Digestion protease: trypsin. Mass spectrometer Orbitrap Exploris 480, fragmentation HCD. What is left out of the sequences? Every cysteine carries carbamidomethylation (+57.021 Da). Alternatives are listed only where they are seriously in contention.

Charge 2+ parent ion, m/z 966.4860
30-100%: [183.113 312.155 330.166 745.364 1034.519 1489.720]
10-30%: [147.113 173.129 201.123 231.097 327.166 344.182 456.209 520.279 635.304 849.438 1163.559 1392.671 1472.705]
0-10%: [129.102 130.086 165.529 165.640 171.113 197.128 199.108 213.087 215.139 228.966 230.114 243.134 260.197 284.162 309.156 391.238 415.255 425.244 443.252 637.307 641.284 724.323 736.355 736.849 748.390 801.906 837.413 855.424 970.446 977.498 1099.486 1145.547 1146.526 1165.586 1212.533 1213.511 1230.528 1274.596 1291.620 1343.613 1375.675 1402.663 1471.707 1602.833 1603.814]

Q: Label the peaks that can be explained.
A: 147.113 y1+, 260.197 y2+, 391.238 y3+, 520.279 y4+, 635.304 y5+, 748.390 y6+, 849.438 y7+, 977.498 y8+, 1034.519 y9+, 1163.559 y10+, 1291.620 y11+, 1392.671 y12+, 1489.720 y13+, 745.364 y13++, 801.906 y14++, 201.123 b2+, 330.166 b3+, 443.252 b4+, 129.102 y1-H2O+, 130.086 y1-NH3+, 1145.547 y10-H2O+, 1146.526 y10-NH3+, 1274.596 y11-NH3+, 637.307 y11-H2O++, 1471.707 y13-H2O+, 1472.705 y13-NH3+, 736.355 y13-H2O++, 736.849 y13-NH3++, 183.113 b2-H2O+, 312.155 b3-H2O+, 425.244 b4-H2O+, 173.129 a2+, 415.255 a4+, 171.113 int(PT-CO), 197.128 int(TL-H2O), 199.108 int(PT), 213.087 int(TE-H2O), 215.139 int(TL), 230.114 int(TQ), 231.097 int(TE), 243.134 int(EL), 309.156 int(PTQ-H2O), 327.166 int(PTQ), 344.182 int(TEL), 456.209 int(PTQE), 641.284 int(PTQEGQ)

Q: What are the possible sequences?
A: VTELPTQEGQTLDEMIK (99%)

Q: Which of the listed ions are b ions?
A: b2, b3 and b4.

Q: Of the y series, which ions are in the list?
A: y1, y2, y3, y4, y5, y6, y7, y8, y9, y10, y11, y12, y13 and y14.

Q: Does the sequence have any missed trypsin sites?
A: No missed cleavages.

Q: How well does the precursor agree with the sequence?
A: The calculated m/z comes out at 966.4852, for an error of +0.9 ppm.